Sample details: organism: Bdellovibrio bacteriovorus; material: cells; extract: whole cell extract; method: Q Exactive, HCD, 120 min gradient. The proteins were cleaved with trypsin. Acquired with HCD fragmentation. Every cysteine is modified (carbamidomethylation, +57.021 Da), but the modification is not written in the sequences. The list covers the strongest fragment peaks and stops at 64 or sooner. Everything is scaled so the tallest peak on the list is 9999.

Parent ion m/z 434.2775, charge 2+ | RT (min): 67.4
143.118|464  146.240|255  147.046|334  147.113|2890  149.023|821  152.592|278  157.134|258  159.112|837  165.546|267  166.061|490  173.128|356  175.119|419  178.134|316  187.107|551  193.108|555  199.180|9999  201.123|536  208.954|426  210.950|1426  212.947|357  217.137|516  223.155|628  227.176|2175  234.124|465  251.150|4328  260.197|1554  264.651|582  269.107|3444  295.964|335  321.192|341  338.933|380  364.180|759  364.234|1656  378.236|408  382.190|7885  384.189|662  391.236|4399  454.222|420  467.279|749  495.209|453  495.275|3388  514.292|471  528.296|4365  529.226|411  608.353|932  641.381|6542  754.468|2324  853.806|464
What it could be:
1. LIIHMIK - 0.99
Backbone bonds with an ion: 6 of 6
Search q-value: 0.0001
Species: Bdellovibrio bacteriovorus
Precursor neutral mass: 866.540 Da
Interpreted peaks:
- y1, 147.113
- a2, 199.180
- int IH-CO, 223.155
- b2, 227.176
- int IH, 251.150
- y2, 260.197
- y4++, 264.651
- int HM, 269.107
- y5++, 321.192
- int IIH, 364.234
- int IHM, 382.190
- y3, 391.236
- int IIHM, 495.275
- y4, 528.296
- b5, 608.353
- y5, 641.381
- y6, 754.468